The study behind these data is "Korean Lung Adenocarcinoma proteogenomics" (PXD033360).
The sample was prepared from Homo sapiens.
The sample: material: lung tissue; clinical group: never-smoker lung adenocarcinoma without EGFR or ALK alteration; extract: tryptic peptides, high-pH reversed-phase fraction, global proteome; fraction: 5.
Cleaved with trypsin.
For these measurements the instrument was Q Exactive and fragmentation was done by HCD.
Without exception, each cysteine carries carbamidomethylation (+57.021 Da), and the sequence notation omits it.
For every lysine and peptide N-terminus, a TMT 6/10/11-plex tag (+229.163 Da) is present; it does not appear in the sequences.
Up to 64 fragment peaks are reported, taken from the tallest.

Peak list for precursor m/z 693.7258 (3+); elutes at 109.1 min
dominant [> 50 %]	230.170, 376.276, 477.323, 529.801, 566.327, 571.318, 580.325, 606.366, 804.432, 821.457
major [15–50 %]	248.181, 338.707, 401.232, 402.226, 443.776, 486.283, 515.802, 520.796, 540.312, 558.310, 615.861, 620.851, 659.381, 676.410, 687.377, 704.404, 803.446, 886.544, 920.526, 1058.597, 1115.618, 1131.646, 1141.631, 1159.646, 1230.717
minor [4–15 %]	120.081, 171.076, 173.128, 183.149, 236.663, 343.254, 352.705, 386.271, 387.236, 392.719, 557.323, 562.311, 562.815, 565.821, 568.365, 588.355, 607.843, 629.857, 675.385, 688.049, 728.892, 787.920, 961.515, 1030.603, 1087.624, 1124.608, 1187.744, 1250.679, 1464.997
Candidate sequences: {"RNGFPLGSTVQSETK": "99%"}
PTMs: only the fixed ones
Molecular formula: C85[13C]8H153N23[15N]2O28
Monoisotopic mass: 2078.1526 Da
Precursor error: +1.4 ppm
Protein match: Guanylate-binding protein 4 (GBP4, Q96PP9)
Protein's organism: Homo sapiens
Observed mass: 2078.156 Da
Order not shown by the fragments: N2-F4, L6-G7, Q11-S12
Peak annotations:
mz,ion
120.081,immonium F
230.170,cleaved tag
352.705,b4++
376.276,y1+
386.271,b1+
392.719,b5-NH3++
401.232,b5++
402.226,y5-H2O++
477.323,y2+
486.283,b7++
520.796,b8-H2O++
529.801,b8++
540.312,b3-NH3+
571.318,b9-H2O++
580.325,b9++
588.355,y3-H2O+
606.366,y3+
620.851,b10-H2O++
629.857,b10++
675.385,y4-H2O+
676.410,a4+
687.377,b4-NH3+
688.049,precursor-NH3+++
704.404,b4+
728.892,b12-NH3++
803.446,y5-H2O+
804.432,y5-NH3+
821.457,y5+
920.526,y6+
1030.603,a8+
1058.597,b8+
1131.646,a9+
1141.631,b9-H2O+
1159.646,b9+